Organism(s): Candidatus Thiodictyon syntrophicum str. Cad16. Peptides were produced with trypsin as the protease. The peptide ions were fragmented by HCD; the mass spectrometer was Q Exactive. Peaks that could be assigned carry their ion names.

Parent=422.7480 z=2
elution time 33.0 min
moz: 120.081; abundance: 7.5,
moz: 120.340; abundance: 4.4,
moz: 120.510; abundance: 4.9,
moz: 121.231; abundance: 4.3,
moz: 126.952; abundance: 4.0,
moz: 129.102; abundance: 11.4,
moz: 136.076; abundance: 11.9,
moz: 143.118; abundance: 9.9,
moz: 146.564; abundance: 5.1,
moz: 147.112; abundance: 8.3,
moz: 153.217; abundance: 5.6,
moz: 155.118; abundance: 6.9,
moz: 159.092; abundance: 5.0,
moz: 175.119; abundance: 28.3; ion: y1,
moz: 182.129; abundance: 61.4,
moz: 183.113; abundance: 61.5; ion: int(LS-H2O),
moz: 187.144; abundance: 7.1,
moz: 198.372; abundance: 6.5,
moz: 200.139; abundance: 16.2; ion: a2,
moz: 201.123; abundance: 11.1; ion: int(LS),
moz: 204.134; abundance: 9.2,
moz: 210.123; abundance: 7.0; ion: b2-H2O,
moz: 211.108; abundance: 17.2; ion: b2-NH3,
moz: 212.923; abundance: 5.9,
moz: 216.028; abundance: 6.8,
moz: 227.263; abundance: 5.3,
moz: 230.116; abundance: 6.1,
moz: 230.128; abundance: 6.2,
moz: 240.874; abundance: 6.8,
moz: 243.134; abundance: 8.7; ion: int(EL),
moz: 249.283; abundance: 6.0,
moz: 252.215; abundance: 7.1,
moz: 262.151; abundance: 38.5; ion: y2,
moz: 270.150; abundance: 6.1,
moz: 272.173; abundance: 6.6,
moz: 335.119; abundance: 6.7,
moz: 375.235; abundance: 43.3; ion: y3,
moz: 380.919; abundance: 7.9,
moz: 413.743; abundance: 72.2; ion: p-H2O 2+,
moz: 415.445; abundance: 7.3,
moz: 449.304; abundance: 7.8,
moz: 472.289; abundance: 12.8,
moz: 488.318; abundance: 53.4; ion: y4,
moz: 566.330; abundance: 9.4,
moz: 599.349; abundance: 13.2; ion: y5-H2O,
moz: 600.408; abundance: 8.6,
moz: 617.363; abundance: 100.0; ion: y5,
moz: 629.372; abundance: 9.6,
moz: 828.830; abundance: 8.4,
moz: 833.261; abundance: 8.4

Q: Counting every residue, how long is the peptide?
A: Number of residues: 7.

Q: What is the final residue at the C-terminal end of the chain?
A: Arginine [R].

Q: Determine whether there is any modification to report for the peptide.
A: No, there is none to report.

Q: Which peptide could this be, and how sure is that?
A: QVELLSR (0.99)